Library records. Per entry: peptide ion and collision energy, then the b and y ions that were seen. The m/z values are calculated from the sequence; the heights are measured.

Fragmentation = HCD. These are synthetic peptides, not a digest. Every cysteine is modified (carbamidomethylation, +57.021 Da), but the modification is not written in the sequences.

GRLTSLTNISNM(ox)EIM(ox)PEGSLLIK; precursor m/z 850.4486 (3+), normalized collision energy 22
147.113,20(y1) 428.761,23(y8++) 502.278,25(y9++) 652.835,13(b12++)
717.356,37(b13++) 753.881,13(y13++) 773.898,19(b14++) 797.397,21(y14++)
843.468,18(b8) 847.416,49(b15++) 856.514,100(y8) 956.552,32(b9)
960.464,11(b17++) 1003.549,73(y9) 1043.584,19(b10) 1116.633,14(y10)

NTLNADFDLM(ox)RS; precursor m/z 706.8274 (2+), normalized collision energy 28
106.050,2(y1) 216.098,71(b2) 262.151,10(y2) 329.182,29(b3)
409.186,11(y3) 443.225,14(b4) 514.262,12(b5) 522.270,18(y4)
542.740,2(y9++) 599.282,11(y10++) 637.297,25(y5) 784.366,37(y6)
891.384,3(b8) 899.393,48(y7) 970.430,55(y8) 1084.473,100(y9)
1197.557,38(y10)

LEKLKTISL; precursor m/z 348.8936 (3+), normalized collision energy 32
132.102,100(y1) 219.134,37(y2) 243.134,31(b2) 357.231,3(b6++)
371.229,26(b3) 466.295,17(y8++) 484.313,26(b4) 561.361,6(y5)
612.408,5(b5) 713.456,16(b6)

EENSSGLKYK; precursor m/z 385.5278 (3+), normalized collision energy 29
147.113,58(y1) 219.639,3(y3++) 259.092,4(b2) 276.181,10(y4++)
304.692,42(y5++) 310.176,88(y2) 348.208,60(y6++) 391.724,71(y7++)
438.271,51(y3) 448.745,29(y8++) 551.355,22(y4) 608.377,100(y5)
695.409,68(y6) 782.441,30(y7)

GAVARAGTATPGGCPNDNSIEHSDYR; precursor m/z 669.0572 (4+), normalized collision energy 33
129.066,6(b2) 175.119,9(y1) 228.134,4(b3) 299.171,2(b4)
307.147,2(y7+++) 338.182,100(y2) 339.154,5(y5++) 342.693,3(b8++)
378.212,4(b9++) 403.675,2(y6++) 428.735,8(b10++) 453.209,4(y3)
455.272,5(b5) 482.880,7(y12+++) 503.733,2(y8++) 526.310,3(b6)
540.241,16(y4) 560.755,7(y9++) 583.331,5(b7) 606.588,51(y16+++)
675.289,8(y11++) 677.300,30(y5) 684.379,15(b8) 723.816,73(y12++)
755.416,46(b9) 803.831,6(y13++) 806.343,24(y6) 832.342,11(y14++)
856.464,77(b10) 860.853,25(y15++) 909.379,67(y16++) 919.427,8(y7)
1006.459,8(y8) 1067.559,3(b13) 1120.502,11(y9) 1227.590,3(b14)
1235.529,5(y10) 1446.624,13(y12)